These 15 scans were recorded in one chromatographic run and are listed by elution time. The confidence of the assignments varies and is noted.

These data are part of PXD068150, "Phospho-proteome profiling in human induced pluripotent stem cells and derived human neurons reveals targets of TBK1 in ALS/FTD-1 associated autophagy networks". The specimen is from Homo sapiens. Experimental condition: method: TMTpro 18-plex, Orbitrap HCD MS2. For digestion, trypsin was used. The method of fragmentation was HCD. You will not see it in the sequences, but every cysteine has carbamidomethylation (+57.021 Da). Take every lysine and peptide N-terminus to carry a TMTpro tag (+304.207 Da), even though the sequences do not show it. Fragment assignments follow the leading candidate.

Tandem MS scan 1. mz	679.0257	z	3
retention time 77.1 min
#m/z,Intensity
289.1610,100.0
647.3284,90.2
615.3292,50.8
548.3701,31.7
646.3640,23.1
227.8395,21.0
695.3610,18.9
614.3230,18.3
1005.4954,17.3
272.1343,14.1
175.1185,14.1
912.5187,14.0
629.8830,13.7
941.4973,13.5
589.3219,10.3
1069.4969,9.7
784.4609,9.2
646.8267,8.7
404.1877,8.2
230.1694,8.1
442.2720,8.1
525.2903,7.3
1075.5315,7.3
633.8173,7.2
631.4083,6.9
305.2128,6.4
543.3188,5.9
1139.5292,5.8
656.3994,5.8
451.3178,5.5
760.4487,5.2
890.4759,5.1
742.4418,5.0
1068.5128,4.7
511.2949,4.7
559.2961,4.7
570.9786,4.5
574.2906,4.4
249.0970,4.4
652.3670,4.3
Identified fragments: 451.3178: y1 +K | 548.3701: y2 +P | 442.2720: b1 +H | 543.3188: b2 +T | 656.3994: b3 +L | 784.4609: b4 +Q | 912.5187: b5 +Q | 525.2903: b6^2 +H | 589.3219: b7^2 +Q | 631.4083: y3-H3PO4 | 760.4487: y4-H3PO4 | 695.3610: b9-H3PO4^2 | 646.3640: prec-H3PO4^3 | 305.2128: intact tag
Call: HTLQQHQET[+79.9663]PK
Assignment confidence: 99%
Intensity explained: 26%
Bonds covered: 9 of 10
Protein match: FMR1-interacting protein NUFIP2 (NUFIP2, Q7Z417)
Protein positions: 79-89

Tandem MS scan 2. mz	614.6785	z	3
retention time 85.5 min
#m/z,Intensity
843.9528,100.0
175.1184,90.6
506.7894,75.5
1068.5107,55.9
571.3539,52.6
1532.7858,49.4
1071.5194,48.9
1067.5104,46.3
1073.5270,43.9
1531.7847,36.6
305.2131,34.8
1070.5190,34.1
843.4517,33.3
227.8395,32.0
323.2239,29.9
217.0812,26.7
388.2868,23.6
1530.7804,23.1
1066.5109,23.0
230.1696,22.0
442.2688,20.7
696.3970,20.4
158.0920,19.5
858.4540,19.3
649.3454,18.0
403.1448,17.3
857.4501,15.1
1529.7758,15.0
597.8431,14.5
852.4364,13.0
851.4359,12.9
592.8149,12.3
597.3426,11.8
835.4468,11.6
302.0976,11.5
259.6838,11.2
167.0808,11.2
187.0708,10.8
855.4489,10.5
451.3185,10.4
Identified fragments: 175.1184: y1 +R | 597.3426: y8^2 | 649.3454: b4 | 158.0920: y1-NH3 | 305.2131: intact tag | 597.8431: y8^2 M+1
Call: ATGDETGAKVER
Assignment confidence: 60%

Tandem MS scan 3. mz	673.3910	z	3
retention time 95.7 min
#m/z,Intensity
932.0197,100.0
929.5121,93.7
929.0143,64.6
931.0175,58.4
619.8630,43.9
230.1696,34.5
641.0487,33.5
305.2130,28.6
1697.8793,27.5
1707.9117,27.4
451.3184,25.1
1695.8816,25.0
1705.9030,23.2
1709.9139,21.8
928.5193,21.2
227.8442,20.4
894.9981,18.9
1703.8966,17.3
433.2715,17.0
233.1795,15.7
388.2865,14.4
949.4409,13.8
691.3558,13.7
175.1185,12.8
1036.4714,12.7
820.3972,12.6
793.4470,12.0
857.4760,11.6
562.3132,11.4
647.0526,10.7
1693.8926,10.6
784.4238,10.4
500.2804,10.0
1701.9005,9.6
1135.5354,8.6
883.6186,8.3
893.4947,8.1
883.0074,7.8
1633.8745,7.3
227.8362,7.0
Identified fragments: 451.3184: y1 +K | 883.6186: y2 +K | 793.4470: y8^2 | 433.2715: b1 +Q | 562.3132: b2 +E | 691.3558: b3 +E | 820.3972: b4 +E | 949.4409: b5 +E | 1036.4714: b6 +S | 1135.5354: b7 +V | 784.4238: b8^2 +K | 305.2130: intact tag
Call: QEEEESVKK
Assignment confidence: 99%
Intensity explained: 19%
Bonds covered: 8 of 8
Protein match: YTH domain-containing family protein 2 (YTHDF2, Q9Y5A9)
Protein positions: 564-572

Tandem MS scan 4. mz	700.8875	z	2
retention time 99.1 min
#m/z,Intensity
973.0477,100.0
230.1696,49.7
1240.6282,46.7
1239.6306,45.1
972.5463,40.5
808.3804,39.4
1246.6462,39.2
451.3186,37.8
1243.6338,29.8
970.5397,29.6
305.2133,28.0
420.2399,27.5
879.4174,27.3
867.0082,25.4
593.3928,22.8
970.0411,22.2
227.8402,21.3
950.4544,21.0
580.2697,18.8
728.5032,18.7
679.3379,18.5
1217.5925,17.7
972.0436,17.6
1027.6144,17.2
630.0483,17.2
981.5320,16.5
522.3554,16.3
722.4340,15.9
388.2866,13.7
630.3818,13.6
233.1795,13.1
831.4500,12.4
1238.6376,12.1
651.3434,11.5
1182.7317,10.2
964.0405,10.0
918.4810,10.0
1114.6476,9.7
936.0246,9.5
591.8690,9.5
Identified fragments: 451.3186: y1 +K | 522.3554: y2 +A | 593.3928: y3 +A | 722.4340: y4 +E | 981.5320: y6 +CV | 420.2399: b1 +D | 580.2697: b2 +C | 679.3379: b3 +V | 808.3804: b4 +E | 879.4174: b5 +A | 950.4544: b6 +A | 651.3434: a3 | 305.2133: intact tag
Call: DCVEAAK
Assignment confidence: 99%
Intensity explained: 31%
Bonds covered: 6 of 6
Protein match: Vigilin (HDLBP, Q00341)
Protein positions: 854-860

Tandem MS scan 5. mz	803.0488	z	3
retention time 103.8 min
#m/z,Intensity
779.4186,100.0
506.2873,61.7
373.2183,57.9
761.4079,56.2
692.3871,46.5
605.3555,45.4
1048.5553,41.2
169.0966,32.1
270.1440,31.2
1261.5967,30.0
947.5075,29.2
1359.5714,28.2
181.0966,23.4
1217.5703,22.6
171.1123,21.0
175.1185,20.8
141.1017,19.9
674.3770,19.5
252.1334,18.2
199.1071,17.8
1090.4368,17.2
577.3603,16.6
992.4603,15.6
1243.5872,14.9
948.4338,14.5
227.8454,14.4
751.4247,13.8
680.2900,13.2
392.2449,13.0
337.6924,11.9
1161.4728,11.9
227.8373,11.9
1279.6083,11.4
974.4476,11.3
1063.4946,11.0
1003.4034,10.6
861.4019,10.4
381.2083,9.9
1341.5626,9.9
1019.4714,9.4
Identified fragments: 175.1185: y1 +R | 373.2183: y3 +PT | 1003.4034: y9 | 1090.4368: y10 +S | 1161.4728: y11 +A | 1359.5714: y13 +PT | 680.2900: y13^2 | 392.2449: b1 +S | 506.2873: b2 +N | 605.3555: b3 +V | 692.3871: b4 +S | 779.4186: b5 +S | 947.5075: b7 +PA | 1048.5553: b8 +T | 992.4603: y10-H3PO4 | 1063.4946: y11-H3PO4 | 1261.5967: y13-H3PO4 | 1341.5626: y13-H2O | 674.3770: b4-H2O | 761.4079: b5-H2O | 577.3603: a3 | 751.4247: a5 | 141.1017: int(PA-CO) | 169.0966: int(PA) | 171.1123: int(TP-CO) | 181.0966: int(TP-H2O) | 199.1071: int(TP) | 252.1334: int(PAT-H2O) | 270.1440: int(PAT)
Call: SNVSSPATPTASSSSSTT[+79.9663]PTR
Assignment confidence: 45%
Not ruled out: SNVSSPATPTASSSS[+79.9663]STTPTR, probability 15%; SNVSSPATPTASSSSS[+79.9663]TTPTR, probability 15%; SNVSSPATPTASSS[+79.9663]SSTTPTR, probability 10%
Protein match: TP53-binding protein 1 (TP53BP1, Q12888)
Protein positions: 1631-1651

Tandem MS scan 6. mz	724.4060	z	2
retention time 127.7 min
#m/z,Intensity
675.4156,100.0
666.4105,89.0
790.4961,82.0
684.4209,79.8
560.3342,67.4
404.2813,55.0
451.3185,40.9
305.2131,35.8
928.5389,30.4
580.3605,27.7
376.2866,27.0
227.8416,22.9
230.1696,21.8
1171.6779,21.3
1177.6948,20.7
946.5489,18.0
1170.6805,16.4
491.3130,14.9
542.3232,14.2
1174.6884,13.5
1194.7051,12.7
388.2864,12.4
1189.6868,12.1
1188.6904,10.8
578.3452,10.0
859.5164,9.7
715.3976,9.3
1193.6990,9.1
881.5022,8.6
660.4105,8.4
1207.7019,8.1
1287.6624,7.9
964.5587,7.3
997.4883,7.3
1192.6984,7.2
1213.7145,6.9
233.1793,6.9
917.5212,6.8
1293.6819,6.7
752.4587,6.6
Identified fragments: 451.3185: y1 +K | 580.3605: y2 +E | 790.4961: y4 +PI | 404.2813: b1 +V | 491.3130: b2 +S | 997.4883: b6 | 859.5164: y5-H3PO4 | 946.5489: y6-H3PO4 | 560.3342: b3-H3PO4 | 376.2866: a1 | 675.4156: prec-H3PO4^2 | 715.3976: prec-H2O^2 | 305.2131: intact tag
Call: VSS[+79.9663]PIEK
Assignment confidence: 99%
Intensity explained: 51%
Bonds covered: 5 of 6
Protein match: Serine/threonine-protein phosphatase 2A regulatory subunit B'' subunit alpha (PPP2R3A, Q06190)
Protein positions: 560-566

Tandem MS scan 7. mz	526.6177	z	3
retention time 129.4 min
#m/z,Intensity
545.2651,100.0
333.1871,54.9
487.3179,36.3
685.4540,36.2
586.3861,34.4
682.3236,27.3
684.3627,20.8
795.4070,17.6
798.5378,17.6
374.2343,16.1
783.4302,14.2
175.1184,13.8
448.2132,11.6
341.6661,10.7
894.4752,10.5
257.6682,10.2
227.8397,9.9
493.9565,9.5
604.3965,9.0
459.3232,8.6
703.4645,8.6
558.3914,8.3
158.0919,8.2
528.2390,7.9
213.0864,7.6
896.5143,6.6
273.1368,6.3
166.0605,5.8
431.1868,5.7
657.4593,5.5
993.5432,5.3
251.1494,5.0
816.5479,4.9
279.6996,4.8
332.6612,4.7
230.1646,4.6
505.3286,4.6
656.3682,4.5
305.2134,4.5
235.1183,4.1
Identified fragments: 175.1184: y1 +R | 333.1871: y3 +TG | 448.2132: y4 +D | 545.2651: y5 +P | 273.1368: y5^2 | 682.3236: y6 +H | 341.6661: y6^2 | 795.4070: y7 +I | 894.4752: y8 +V | 993.5432: y9 +V | 684.3627: b3 +S[+79.9663]IV | 783.4302: b4 +V | 896.5143: b5 +I | 158.0919: y1-NH3 | 431.1868: y4-NH3 | 528.2390: y5-NH3 | 332.6612: y6-H2O^2 | 487.3179: b2-H3PO4 | 586.3861: b3-H3PO4 | 685.4540: b4-H3PO4 | 798.5378: b5-H3PO4 | 656.3682: a3 | 493.9565: prec-H3PO4^3 | 213.0864: int(PD) | 235.1183: int(HP) | 251.1494: int(IH) | 305.2134: intact tag
Call: S[+79.9663]IVVIHPDTGR
Assignment confidence: 99%
Intensity explained: 83%
Bonds covered: 8 of 10
Protein match: Periplakin (PPL, O60437)
Protein positions: 1657-1667

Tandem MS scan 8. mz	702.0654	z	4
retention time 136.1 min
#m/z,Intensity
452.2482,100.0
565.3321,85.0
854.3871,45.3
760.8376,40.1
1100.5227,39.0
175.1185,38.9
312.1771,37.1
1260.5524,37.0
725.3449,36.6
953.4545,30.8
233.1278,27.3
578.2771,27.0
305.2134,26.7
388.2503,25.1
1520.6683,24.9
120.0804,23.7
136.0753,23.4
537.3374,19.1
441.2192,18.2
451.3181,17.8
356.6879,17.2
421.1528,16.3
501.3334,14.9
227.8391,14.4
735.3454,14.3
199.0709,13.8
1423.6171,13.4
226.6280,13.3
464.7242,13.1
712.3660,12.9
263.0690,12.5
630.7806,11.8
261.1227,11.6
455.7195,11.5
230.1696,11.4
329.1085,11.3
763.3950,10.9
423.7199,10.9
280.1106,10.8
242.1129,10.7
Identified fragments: 175.1185: y1 +R | 312.1771: y2 +H | 441.2192: y3 +E | 578.2771: y4 +H | 725.3449: y5 +F | 854.3871: y6 +E | 953.4545: y7 +V | 1100.5227: y8 +F | 1260.5524: y9 +C | 630.7806: y9^2 | 1423.6171: y10 +Y | 1520.6683: y11 +P | 760.8376: y11^2 | 452.2482: b1 +M[+15.9949] | 565.3321: b2 +I | 712.3660: b3 +M[+15.9949] | 501.3334: b2-CH4SO | 763.3950: b4-CH4SO | 537.3374: a2 | 233.1278: int(PY-CO) | 261.1227: int(PY) | 263.0690: int(M[+15.9949]D) | 421.1528: int(PYC) | 120.0804: F immonium | 136.0753: Y immonium | 305.2134: intact tag
Call: M[+15.9949]IM[+15.9949]DTAGNDPYCFVEFHEHR
Assignment confidence: 99%
Intensity explained: 80%
Bonds covered: 14 of 19
Protein match: Cytotoxic granule associated RNA binding protein TIA1 (TIA1, P31483)
Protein positions: 38-57

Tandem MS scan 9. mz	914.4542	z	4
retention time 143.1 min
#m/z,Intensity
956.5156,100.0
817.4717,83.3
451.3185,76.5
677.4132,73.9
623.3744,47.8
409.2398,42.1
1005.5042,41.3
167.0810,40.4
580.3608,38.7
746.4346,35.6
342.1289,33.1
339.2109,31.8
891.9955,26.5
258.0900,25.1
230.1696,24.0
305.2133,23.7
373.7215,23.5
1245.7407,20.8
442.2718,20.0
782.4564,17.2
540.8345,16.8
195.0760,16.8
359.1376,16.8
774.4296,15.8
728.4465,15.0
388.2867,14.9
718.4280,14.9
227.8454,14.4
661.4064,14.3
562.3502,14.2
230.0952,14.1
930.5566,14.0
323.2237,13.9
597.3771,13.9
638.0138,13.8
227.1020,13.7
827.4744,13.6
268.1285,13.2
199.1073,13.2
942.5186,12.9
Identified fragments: 451.3185: y1 +K | 580.3608: y2 +E | 677.4132: y3 +P | 339.2109: y3^2 | 442.2718: b1 +H | 1245.7407: b5 | 623.3744: b5^2 | 728.4465: b7^2 +PL | 1005.5042: b11^2 | 562.3502: y2-H2O | 746.4346: y4-H3PO4 | 373.7215: y4-H3PO4^2 | 817.4717: y5-H3PO4 | 409.2398: y5-H3PO4^2 | 930.5566: y6-H3PO4 | 827.4744: b9-H3PO4^2 | 891.9955: b10-H3PO4^2 | 956.5156: b11-H3PO4^2 | 199.1073: int(EP-CO) | 227.1020: int(EP) | 230.0952: int(PC-CO) | 258.0900: int(PC) | 359.1376: int(PCT) | 305.2133: intact tag
Call: HIKEEPLS[+79.9663]EEEPCTSTAIAS[+79.9663]PEK
Assignment confidence: 99%
Intensity explained: 74%
Bonds covered: 7 of 22
Protein match: Nucleolar protein 58 (NOP58, Q9Y2X3)
Protein positions: 495-517

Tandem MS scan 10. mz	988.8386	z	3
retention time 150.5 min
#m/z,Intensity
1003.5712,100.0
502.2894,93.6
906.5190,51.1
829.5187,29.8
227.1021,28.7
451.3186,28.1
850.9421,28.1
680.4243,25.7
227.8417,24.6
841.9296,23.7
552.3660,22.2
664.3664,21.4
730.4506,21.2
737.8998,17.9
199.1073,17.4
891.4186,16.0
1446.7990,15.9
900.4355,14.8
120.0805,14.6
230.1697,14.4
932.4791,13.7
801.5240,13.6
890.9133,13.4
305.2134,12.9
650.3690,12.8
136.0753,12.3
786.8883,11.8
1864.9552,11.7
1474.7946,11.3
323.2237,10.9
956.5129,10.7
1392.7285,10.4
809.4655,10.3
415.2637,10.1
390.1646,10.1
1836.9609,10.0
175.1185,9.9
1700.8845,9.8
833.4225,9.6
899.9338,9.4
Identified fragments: 451.3186: y1 +K | 552.3660: y2 +T | 680.4243: y4 +GA | 809.4655: y5 +E | 906.5190: y6 +P | 1003.5712: y7 +P | 502.2894: y7^2 | 1392.7285: y10 +PEY | 786.8883: b11^2 | 899.9338: b13^2 +PE | 730.4506: b4-H3PO4 | 829.5187: b5-H3PO4 | 415.2637: b5-H3PO4^2 | 664.3664: b10-H3PO4^2 | 1474.7946: b11-H3PO4 | 737.8998: b11-H3PO4^2 | 1700.8845: b13-H3PO4 | 850.9421: b13-H3PO4^2 | 891.4186: b13-NH3^2 | 932.4791: b14-H3PO4^2 | 199.1073: int(PE-CO) | 227.1021: int(PE) | 390.1646: int(PEY) | 120.0805: F immonium | 136.0753: Y immonium | 305.2134: intact tag | 900.4355: b13^2 M+1
Call: RTVS[+79.9663]VPSEGQFPEYPPEGATK
Assignment confidence: 75%
Not ruled out: RT[+79.9663]VSVPSEGQFPEYPPEGATK, probability 20%
Protein match: Isoform 2 of Ras GTPase-activating protein nGAP (RASAL2, Q9UJF2-2)
Protein positions: 131-151

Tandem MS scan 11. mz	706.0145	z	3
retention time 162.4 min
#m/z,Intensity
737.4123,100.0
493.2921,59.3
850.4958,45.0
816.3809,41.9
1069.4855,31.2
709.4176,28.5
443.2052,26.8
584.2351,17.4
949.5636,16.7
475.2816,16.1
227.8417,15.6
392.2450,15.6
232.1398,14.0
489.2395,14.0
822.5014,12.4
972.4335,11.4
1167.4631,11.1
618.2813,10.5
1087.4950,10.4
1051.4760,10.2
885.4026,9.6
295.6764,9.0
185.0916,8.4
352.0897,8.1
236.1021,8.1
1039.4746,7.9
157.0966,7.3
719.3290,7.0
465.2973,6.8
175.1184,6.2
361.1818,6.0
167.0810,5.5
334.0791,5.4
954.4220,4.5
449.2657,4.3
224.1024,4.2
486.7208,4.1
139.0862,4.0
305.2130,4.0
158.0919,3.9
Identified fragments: 175.1184: y1 +R | 232.1398: y2 +G | 361.1818: y3 +E | 489.2395: y4 +Q | 618.2813: y5 +E | 719.3290: y6 +T | 816.3809: y7 +P | 1167.4631: y10 +PSS[+79.9663] | 584.2351: y10^2 | 392.2450: b1 +S | 493.2921: b2 +T | 737.4123: b4 +PF | 850.4958: b5 +I | 949.5636: b6 +V | 158.0919: y1-NH3 | 885.4026: y8-H3PO4 | 443.2052: y8-H3PO4^2 | 972.4335: y9-H3PO4 | 486.7208: y9-H3PO4^2 | 1069.4855: y10-H3PO4 | 475.2816: b2-H2O | 465.2973: a2 | 709.4176: a4 | 822.5014: a5 | 157.0966: int(PS-CO) | 167.0810: int(PS-H2O) | 185.0916: int(PS) | 334.0791: int(PSS[+79.9663]-H2O) | 352.0897: int(PSS[+79.9663]) | 305.2130: intact tag
Call: STPFIVPSS[+79.9663]PTEQEGR
Assignment confidence: 99%
Intensity explained: 88%
Bonds covered: 12 of 15
Protein match: TP53-binding protein 1 (TP53BP1, Q12888)
Protein positions: 372-387

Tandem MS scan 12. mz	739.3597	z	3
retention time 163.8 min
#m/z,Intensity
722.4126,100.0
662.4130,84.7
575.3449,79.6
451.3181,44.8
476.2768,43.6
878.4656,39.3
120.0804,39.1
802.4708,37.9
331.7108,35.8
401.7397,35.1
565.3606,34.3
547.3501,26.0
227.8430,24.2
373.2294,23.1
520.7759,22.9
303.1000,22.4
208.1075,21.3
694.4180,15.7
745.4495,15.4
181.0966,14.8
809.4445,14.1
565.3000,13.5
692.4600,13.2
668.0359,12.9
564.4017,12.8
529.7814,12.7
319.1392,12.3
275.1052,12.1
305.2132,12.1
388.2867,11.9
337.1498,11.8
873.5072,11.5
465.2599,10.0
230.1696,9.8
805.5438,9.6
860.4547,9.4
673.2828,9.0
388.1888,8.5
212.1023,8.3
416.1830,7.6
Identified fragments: 451.3181: y1 +K | 565.3606: y2 +N | 662.4130: y3 +P | 331.7108: y3^2 | 476.2768: b2 +GN | 575.3449: b3 +V | 722.4126: b4 +F | 809.4445: b5 +S | 745.4495: y4-H3PO4 | 373.2294: y4-H3PO4^2 | 802.4708: y5-H3PO4 | 401.7397: y5-H3PO4^2 | 873.5072: y6-H3PO4 | 878.4656: b6-H3PO4 | 547.3501: a3 | 694.4180: a4 | 212.1023: int(PN) | 120.0804: F immonium | 305.2132: intact tag
Call: GNVFSS[+79.9663]PTAAGT[+79.9663]PNK
Assignment confidence: 95%
Intensity explained: 71%
Bonds covered: 7 of 14
Protein match: Caldesmon (CALD1, Q05682)
Protein positions: 719-733

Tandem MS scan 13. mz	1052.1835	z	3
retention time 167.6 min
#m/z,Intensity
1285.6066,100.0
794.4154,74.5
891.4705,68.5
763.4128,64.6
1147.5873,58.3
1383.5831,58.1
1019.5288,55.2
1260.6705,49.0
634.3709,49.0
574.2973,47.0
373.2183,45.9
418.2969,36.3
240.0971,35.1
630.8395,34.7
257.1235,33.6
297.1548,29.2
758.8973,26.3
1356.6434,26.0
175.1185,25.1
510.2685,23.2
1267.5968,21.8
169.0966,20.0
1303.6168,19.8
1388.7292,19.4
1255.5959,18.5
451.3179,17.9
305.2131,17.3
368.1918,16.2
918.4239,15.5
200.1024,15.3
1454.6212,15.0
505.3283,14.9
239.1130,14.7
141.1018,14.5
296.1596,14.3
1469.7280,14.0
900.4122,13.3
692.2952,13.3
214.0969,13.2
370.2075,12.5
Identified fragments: 175.1185: y1 +R | 373.2183: y3 +PT | 1383.5831: y13 | 692.2952: y13^2 | 1454.6212: y14 +A | 418.2969: b1 +I | 505.3283: b2 +S | 634.3709: b3 +E | 763.4128: b4 +E | 891.4705: b5 +Q | 1019.5288: b6 +Q | 1147.5873: b7 +Q | 1260.6705: b8 +L | 1388.7292: b9 +Q | 918.4239: y9-H3PO4 | 1285.6066: y13-H3PO4 | 1356.6434: y14-H3PO4 | 1469.7280: y15-H3PO4 | 141.1018: int(AP-CO) | 169.0966: int(AP) | 200.1024: int(QA) | 257.1235: int(QQ) | 297.1548: int(PAQ) | 368.1918: int(APAQ) | 370.2075: int(QQL) | 305.2131: intact tag
Call: ISEEQQQLQQALAPAQASSNSST[+79.9663]PTR
Assignment confidence: 45%
Not ruled out: ISEEQQQLQQALAPAQASSNSS[+79.9663]TPTR, probability 15%; ISEEQQQLQQALAPAQASSNS[+79.9663]STPTR, probability 15%; ISEEQQQLQQALAPAQAS[+79.9663]SNSSTPTR, probability 10%
Protein match: Golgin subfamily A member 4 (GOLGA4, Q13439)
Protein positions: 9-34

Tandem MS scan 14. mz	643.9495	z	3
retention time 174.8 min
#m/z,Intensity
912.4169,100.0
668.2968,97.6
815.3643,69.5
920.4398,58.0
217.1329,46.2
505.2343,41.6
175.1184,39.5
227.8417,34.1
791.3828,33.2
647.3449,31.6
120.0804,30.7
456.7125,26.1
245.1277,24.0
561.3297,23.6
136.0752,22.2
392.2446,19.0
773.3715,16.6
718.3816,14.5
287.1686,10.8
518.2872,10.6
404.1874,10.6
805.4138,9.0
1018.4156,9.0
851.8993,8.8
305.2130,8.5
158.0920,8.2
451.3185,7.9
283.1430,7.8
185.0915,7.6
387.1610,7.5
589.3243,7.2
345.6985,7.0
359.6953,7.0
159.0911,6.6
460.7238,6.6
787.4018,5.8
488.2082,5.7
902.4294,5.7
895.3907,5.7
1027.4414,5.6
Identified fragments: 175.1184: y1 +R | 404.1874: y3 +ND | 505.2343: y4 +T | 668.2968: y5 +Y | 815.3643: y6 +F | 912.4169: y7 +P | 456.7125: y7^2 | 1027.4414: y8 +D | 392.2446: b1 +S | 1018.4156: b6 | 158.0920: y1-NH3 | 387.1610: y3-NH3 | 488.2082: y4-NH3 | 895.3907: y7-NH3 | 647.3449: b3-H3PO4 | 718.3816: b4-H3PO4 | 805.4138: b5-H3PO4 | 920.4398: b6-H3PO4 | 217.1329: int(PF-CO) | 245.1277: int(PF) | 120.0804: F immonium | 136.0752: Y immonium | 159.0911: W immonium | 305.2130: intact tag
Call: SWS[+79.9663]ASDPFYTNDR
Assignment confidence: 95%
Intensity explained: 78%
Bonds covered: 8 of 12
Protein match: Phospholipid-transporting ATPase IF (ATP11B, Q9Y2G3)
Protein positions: 1152-1164

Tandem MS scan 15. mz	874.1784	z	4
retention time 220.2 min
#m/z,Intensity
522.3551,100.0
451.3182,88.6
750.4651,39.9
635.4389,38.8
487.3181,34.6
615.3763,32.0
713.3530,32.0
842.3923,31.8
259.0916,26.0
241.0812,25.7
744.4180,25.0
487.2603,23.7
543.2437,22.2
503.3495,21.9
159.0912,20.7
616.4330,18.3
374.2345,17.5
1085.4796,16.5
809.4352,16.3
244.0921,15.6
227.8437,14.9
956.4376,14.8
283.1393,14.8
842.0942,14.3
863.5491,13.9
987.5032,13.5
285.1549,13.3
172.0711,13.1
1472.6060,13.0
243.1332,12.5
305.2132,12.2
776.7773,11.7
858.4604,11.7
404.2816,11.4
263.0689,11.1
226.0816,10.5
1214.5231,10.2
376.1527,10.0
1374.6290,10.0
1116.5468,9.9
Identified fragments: 451.3182: y1 +K | 522.3551: y2 +A | 635.4389: y3 +L | 750.4651: y4 +D | 863.5491: y5 +L | 713.3530: b3 +S[+79.9663]LQ | 842.3923: b4 +E | 956.4376: b5 +N | 1085.4796: b6 +E | 1214.5231: b7 +E | 1472.6060: b9 +EE | 487.3181: b2-H3PO4 | 615.3763: b3-H3PO4 | 744.4180: b4-H3PO4 | 858.4604: b5-H3PO4 | 987.5032: b6-H3PO4 | 1116.5468: b7-H3PO4 | 1374.6290: b9-H3PO4 | 172.0711: int(GN) | 226.0816: int(EN-H2O) | 241.0812: int(EE-H2O) | 243.1332: int(EI) | 244.0921: int(EN) | 259.0916: int(EE) | 263.0689: int(DM[+15.9949]) | 285.1549: int(IGN) | 376.1527: int(DM[+15.9949]L) | 159.0912: W immonium | 305.2132: intact tag
Call: S[+79.9663]LQENEEEEIGNLELAWDM[+15.9949]LDLAK
Assignment confidence: 98%
Intensity explained: 79%
Bonds covered: 11 of 23
Protein match: Nuclear autoantigenic sperm protein (NASP, P49321)
Protein positions: 503-526